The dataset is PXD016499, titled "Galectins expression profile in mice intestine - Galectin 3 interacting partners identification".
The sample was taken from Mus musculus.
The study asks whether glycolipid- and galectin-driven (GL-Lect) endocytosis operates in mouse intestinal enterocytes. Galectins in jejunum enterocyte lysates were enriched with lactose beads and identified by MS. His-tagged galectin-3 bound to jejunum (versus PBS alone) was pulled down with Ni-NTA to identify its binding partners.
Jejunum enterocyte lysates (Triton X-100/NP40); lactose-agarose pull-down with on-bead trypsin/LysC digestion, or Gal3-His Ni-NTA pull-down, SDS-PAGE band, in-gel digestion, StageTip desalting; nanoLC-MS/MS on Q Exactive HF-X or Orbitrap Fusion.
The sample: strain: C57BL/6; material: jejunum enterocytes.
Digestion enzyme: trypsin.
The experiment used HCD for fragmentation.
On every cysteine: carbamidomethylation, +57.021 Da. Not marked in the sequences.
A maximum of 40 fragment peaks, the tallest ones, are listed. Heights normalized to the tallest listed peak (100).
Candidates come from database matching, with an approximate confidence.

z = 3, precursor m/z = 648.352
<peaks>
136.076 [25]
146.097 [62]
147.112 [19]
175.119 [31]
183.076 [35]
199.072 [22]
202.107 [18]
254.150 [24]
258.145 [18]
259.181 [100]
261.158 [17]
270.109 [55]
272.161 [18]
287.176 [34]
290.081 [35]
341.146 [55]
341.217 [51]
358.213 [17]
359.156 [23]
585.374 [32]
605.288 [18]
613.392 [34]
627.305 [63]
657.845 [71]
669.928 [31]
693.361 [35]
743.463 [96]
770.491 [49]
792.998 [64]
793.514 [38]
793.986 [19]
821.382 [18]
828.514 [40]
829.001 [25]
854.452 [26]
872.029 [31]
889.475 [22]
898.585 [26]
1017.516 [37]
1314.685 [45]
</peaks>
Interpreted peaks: Y immonium = 136.08, y1 = 175.12, internal ASI-18 = 254.15, a2 = 259.18, internal ASI = 272.16, b2 = 287.18, b3 = 358.21, y11^2 = 657.85, y12^2 = 693.36, y7 = 854.45, y8 = 1017.52, y11 = 1314.69
Putative peptide: [+26.0157]-IFASIAPSIYGHEDIKR - 0.35
Measured neutral mass: 1942.034 Da